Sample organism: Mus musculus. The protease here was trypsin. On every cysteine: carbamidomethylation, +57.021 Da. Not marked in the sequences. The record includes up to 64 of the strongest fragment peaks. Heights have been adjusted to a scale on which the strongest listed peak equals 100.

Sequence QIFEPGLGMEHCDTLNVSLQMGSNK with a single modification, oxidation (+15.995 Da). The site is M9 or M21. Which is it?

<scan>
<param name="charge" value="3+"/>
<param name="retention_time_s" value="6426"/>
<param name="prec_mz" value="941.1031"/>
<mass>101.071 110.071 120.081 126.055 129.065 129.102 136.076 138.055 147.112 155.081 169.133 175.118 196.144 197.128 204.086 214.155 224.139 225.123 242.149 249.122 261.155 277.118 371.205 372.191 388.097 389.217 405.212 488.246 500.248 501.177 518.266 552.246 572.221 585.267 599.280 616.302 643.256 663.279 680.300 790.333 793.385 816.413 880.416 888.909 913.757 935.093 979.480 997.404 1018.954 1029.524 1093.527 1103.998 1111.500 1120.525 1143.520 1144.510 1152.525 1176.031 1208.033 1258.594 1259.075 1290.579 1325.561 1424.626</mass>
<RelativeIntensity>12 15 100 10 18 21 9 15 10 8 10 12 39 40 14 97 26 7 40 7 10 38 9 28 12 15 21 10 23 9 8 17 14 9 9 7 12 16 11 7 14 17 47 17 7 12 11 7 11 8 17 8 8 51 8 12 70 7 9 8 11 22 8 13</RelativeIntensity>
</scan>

The modification is located at M21, i.e. QIFEPGLGMEHCDTLNVSLQM[+15.9949]GSNK. The observation of y5 at 552.246, y8 at 880.416 and y10 at 1093.527 is consistent with M21 and inconsistent with M9.

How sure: high, 99%
Fragment assignments: 101.071 a1, 110.071 H immonium, 120.081 F immonium, 129.102 y1-H2O, 147.112 y1, 155.081 internal-PG, 214.155 a2, 224.139 b2-H2O, 225.123 b2-NH3, 242.149 b2, 249.122 internal-FE-CO, 261.155 y2, 277.118 internal-FE, 371.205 b3-H2O, 372.191 b3-NH3, 389.217 b3, 405.212 y4, 488.246 y5-CH4SO, 500.248 b4-H2O, 518.266 b4, 552.246 y5, 585.267 internal-PGLGME, 616.302 y6-CH4SO, 663.279 y6-NH3, 680.300 y6, 793.385 y7, 816.413 y8-CH4SO, 880.416 y8, 935.093 p-H2O(3+), 979.480 y9, 1018.954 y18(2+), 1029.524 y10-CH4SO, 1093.527 y10, 1103.998 y20(2+), 1120.525 y21-CH4SO(2+), 1143.520 y21-H2O(2+), 1152.525 y21(2+), 1208.033 y22-H2O(2+), 1290.579 y23(2+)